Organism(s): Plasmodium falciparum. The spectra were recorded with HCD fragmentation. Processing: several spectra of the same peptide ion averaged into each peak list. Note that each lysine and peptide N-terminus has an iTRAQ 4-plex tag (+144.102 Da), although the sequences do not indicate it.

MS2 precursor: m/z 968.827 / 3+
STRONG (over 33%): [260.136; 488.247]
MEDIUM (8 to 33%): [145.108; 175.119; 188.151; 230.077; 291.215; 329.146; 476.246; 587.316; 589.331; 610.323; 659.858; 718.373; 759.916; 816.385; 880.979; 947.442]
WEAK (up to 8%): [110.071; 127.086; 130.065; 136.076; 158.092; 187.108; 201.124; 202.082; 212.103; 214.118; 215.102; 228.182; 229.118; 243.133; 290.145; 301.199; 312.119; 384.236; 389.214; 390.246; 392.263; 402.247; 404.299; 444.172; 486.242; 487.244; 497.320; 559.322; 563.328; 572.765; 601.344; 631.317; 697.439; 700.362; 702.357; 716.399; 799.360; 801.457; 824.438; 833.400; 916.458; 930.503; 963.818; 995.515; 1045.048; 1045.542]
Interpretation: DIDVNDVNDLESIVKNDEISVDR [0.99]
Chemical formula: C116[13C]6H202N32[15N]2O47; Matched intensity: 79%; Bond coverage: 19 of 22; Residues whose order the peaks leave open: I2-D3, N5-D6, N8-D9
What each peak is: {"145.108": "cleaved tag", "158.092": "y1-NH3", "175.119": "y1", "187.108": "internal-SV", "201.124": "internal-SI", "202.082": "internal-ND-CO", "214.118": "internal-VN", "215.102": "internal-DV", "229.118": "internal-ID", "230.077": "internal-ND", "243.133": "internal-LE", "260.136": "b1", "290.145": "y2", "329.146": "internal-DVN", "389.214": "y3", "444.172": "internal-DVND", "476.246": "y4", "488.247": "b3", "559.322": "a4", "587.316": "b4", "589.331": "y5", "601.344": "internal-VKND", "610.323": "y9(2+)", "631.317": "internal-KNDE", "659.858": "y10(2+)", "700.362": "y6-H2O", "716.399": "y11(2+)", "718.373": "y6", "759.916": "y12(2+)", "799.360": "b6-NH3", "816.385": "b6", "824.438": "y13(2+)", "833.400": "y7", "880.979": "y14(2+)", "947.442": "y8", "995.515": "y16(2+)", "1045.048": "y17(2+)", "1045.542": "y17(2+) 13C"}